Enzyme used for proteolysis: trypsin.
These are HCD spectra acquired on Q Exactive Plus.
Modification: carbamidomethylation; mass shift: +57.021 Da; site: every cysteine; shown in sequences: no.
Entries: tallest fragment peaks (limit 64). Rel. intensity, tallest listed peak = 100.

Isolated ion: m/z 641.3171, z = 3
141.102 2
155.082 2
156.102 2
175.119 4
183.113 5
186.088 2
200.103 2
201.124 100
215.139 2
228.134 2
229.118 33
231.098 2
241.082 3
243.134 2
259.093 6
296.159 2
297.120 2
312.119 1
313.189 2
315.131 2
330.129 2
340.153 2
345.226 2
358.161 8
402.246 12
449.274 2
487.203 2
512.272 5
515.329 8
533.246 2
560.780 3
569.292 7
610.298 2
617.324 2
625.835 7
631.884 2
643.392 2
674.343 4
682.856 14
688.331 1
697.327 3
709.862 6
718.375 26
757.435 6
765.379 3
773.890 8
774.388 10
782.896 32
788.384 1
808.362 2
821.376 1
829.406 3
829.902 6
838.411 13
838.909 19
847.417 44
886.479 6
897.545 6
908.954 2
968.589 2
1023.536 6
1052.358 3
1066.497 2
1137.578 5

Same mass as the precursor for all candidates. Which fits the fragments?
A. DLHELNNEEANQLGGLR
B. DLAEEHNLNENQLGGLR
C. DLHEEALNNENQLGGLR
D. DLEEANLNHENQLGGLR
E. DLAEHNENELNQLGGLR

Option D, DLEEANLNHENQLGGLR. Matched fragment ions of the b and y series: 8 for A, 10 for B, 9 for C, 19 for D and 8 for E.

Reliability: confident
Peak identities: y1+ = 175.12; internal AN = 186.09; a2+ = 201.12; internal LE-CO = 215.14; internal NL = 228.13; b2+ = 229.12; internal EE-CO = 231.10; internal EE-H2O = 241.08; internal LE = 243.13; internal EE = 259.09; internal EAN-H2O = 297.12; internal EEA-H2O = 312.12; internal EAN = 315.13; internal EEA = 330.13; b3-H2O+ = 340.15; y3+ = 345.23; b3+ = 358.16; y4+ = 402.25; b4+ = 487.20; y9++ = 512.27; y5+ = 515.33; y10-NH3++ = 560.78; y10++ = 569.29; y11-NH3++ = 617.32; y11++ = 625.84; y6+ = 643.39; y12-NH3++ = 674.34; y12++ = 682.86; y13-NH3++ = 709.86; y13++ = 718.38; y7+ = 757.44; y14-H2O++ = 773.89; y14-NH3++ = 774.39; y14++ = 782.90; y15-H2O++ = 838.41; y15-NH3++ = 838.91; y15++ = 847.42; y8+ = 886.48; y9+ = 1023.54; y10+ = 1137.58